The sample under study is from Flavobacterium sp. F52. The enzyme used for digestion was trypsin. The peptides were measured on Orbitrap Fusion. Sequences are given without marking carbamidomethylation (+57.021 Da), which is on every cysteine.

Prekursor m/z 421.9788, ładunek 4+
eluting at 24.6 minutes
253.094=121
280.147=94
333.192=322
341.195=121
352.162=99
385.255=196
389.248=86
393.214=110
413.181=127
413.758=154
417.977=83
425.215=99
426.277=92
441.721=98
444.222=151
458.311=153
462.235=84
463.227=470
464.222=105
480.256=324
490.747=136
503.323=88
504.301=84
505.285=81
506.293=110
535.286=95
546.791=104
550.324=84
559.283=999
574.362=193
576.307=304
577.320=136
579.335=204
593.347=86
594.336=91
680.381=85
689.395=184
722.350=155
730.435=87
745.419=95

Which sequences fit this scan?
KVHDLLEKYPEWK
Conf.: confident
Next best: none in contention

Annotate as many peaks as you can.
333.19  y2
462.24  y3
559.28  y4
280.15  y4++
722.35  y5
546.79  y8++
480.26  b4
593.35  b5
444.22  y3-H2O
463.23  b4-NH3
576.31  b5-NH3
689.40  b6-NH3
253.09  internal-HD
352.16  internal-VHD
413.18  internal-PEW

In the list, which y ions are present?
y2, y3, y4, y5 and y8.

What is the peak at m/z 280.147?
m/z: 280.147 | Ion: y4++ | Description: the last 4 residues (PEWK), charge 2+

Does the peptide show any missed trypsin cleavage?
Missed cleavages: 2; C-terminal to K1 and K8.

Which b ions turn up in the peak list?
b4 and b5.